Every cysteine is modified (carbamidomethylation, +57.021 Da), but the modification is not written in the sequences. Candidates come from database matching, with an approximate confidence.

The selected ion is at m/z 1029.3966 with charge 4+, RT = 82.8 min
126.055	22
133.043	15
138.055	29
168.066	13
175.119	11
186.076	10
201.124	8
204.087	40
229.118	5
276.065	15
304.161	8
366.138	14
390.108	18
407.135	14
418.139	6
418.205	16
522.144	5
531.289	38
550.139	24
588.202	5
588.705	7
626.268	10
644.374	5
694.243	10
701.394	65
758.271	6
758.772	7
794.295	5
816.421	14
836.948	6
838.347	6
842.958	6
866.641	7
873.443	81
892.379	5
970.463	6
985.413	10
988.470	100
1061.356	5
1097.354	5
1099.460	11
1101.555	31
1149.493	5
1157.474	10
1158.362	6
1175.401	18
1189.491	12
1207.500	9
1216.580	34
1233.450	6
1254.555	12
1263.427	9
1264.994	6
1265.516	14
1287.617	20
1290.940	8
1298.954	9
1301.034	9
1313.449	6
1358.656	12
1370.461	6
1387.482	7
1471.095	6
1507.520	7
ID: CDNCPYNHNPDQADTDNNGEGDACAADIDGDGILNER with a sodium ion in place of a proton (+21.982 Da) (unlocalised)
Reliability: 0.90
Assigned peaks:
126.055	22 [unassigned]
133.043	15 [a1]
138.055	29 [unassigned]
168.066	13 [unassigned]
175.119	11 [y1]
186.076	10 [unassigned]
201.124	8 [internal-DI-28]
204.087	40 [unassigned]
229.118	5 [internal-DI]
276.065	15 [b2]
304.161	8 [y2]
366.138	14 [unassigned]
390.108	18 [b3]
407.135	14 [unassigned]
418.139	6 [internal-CAAD]
418.205	16 [y3]
522.144	5 [a4]
531.289	38 [y4]
550.139	24 [b4]
588.202	5 [b9(2+)]
588.705	7 [b9(2+) isotope]
626.268	10 [internal-PYNHN]
644.374	5 [y5]
694.243	10 [b11(2+)]
701.394	65 [y6]
758.271	6 [b12(2+)]
758.772	7 [b12(2+) isotope]
794.295	5 [unassigned]
816.421	14 [y7]
836.948	6 [unassigned]
838.347	6 [unassigned]
842.958	6 [unassigned]
866.641	7 [unassigned]
873.443	81 [y8]
892.379	5 [y17(2+)]
970.463	6 [y9-18]
985.413	10 [y19(2+)]
988.470	100 [y9]
1061.356	5 [b8]
1097.354	5 [unassigned]
1099.460	11 [y21(2+)]
1101.555	31 [y10]
1149.493	5 [unassigned]
1157.474	10 [unassigned]
1158.362	6 [b9-17]
1175.401	18 [b9]
1189.491	12 [unassigned]
1207.500	9 [y23(2+)]
1216.580	34 [y11]
1233.450	6 [unassigned]
1254.555	12 [unassigned]
1263.427	9 [b22(2+)]
1264.994	6 [unassigned]
1265.516	14 [unassigned]
1287.617	20 [y12]
1290.940	8 [unassigned]
1298.954	9 [b23(2+)]
1301.034	9 [unassigned]
1313.449	6 [unassigned]
1358.656	12 [y13]
1370.461	6 [b11-17]
1387.482	7 [b11]
1471.095	6 [unassigned]
1507.520	7 [b27(2+)]

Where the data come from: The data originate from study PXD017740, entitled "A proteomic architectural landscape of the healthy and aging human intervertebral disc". The sample was obtained from Homo sapiens. Enzyme used for proteolysis: trypsin. The peptide ions were fragmented by HCD; the mass spectrometer was Orbitrap Fusion Lumos.